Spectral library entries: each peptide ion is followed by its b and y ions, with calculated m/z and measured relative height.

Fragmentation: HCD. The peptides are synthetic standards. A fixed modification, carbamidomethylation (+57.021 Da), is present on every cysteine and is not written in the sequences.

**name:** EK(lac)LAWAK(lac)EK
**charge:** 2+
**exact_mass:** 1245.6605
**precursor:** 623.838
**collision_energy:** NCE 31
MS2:
147.113|0.26 <y1>
276.155|0.13 <y2>
330.166|0.53 <b2>
367.198|0.04 <y5^2+>
386.205|0.02 <b6^2+>
402.716|0.01 <y6^2+>
443.250|0.20 <b3>
476.271|0.37 <y3>
514.287|0.05 <b4>
547.309|0.50 <y4>
559.316|0.12 <y8^2+>
700.366|0.01 <b5>
733.388|0.71 <y5>
771.404|0.05 <b6>
804.425|1.00 <y6>
917.509|0.82 <y7>
1117.625|0.01 <y8>
//

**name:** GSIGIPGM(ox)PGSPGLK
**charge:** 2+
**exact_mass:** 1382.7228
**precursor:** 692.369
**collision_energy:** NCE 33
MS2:
145.061|0.06 <b2>
147.113|0.66 <y1>
258.145|0.11 <b3>
260.197|0.12 <y2>
315.166|0.43 <b4>
401.710|0.91 <y8^2+>
428.250|0.18 <b5>
535.289|0.17 <y11^2+>
582.325|0.12 <b7>
802.413|1.00 <y8>
826.413|0.16 <b9>
859.434|0.17 <y9>
1069.571|0.16 <y11>
//

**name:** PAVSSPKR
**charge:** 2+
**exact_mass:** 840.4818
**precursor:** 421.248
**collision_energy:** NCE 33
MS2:
169.097|1.00 <b2>
175.119|0.22 <y1>
268.166|0.37 <b3>
355.198|0.04 <b4>
574.331|0.68 <y5>
673.399|0.50 <y6>
744.436|0.74 <y7>
//

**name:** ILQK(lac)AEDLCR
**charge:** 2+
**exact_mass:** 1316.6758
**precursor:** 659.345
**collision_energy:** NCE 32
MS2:
175.119|0.95 <y1>
227.175|1.00 <b2>
355.234|0.92 <b3>
555.350|0.06 <b4>
572.289|0.10 <b9^2+>
626.387|0.03 <b5>
692.303|0.08 <y5>
755.430|0.02 <b6>
963.456|0.03 <y7>
//

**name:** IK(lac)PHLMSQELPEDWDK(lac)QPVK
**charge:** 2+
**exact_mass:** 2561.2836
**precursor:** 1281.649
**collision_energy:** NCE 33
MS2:
147.113|0.28 <y1>
314.207|0.47 <b2>
343.234|0.89 <y3>
548.319|0.32 <b4>
661.403|0.17 <b5>
671.409|0.53 <y5>
972.515|0.28 <y7>
1076.523|0.16 <y17^2+>
1125.049|0.52 <y18^2+>
1136.577|0.39 <b9>
1249.661|0.38 <b10>
1313.637|1.00 <y10>
1426.721|0.26 <y11>
1770.854|0.28 <y14>
1901.895|0.22 <y15>
//

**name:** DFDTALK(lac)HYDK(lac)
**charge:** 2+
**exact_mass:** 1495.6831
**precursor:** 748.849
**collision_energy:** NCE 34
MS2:
110.071|0.65 <imm(H)>
263.103|1.00 <b2>
334.161|0.40 <y2>
378.130|0.56 <b3>
479.177|0.21 <b4>
497.224|0.48 <y3>
509.764|0.16 <y7^2+>
550.214|0.14 <b5>
617.801|0.18 <y9^2+>
634.283|0.85 <y4>
663.298|0.12 <b6>
834.399|0.77 <y5>
947.483|0.86 <y6>
1018.520|0.78 <y7>
1119.568|0.47 <y8>
1234.595|0.53 <y9>
//

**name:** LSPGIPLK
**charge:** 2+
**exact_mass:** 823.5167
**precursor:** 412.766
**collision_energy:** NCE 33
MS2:
147.113|0.36 <y1>
201.123|0.19 <b2>
260.197|0.12 <y2>
298.176|0.01 <b3>
312.708|0.58 <y6^2+>
355.198|0.02 <b4>
356.224|0.01 <y7^2+>
357.250|1.00 <y3>
470.334|0.10 <y4>
527.355|0.25 <y5>
624.408|0.38 <y6>
711.440|0.04 <y7>
//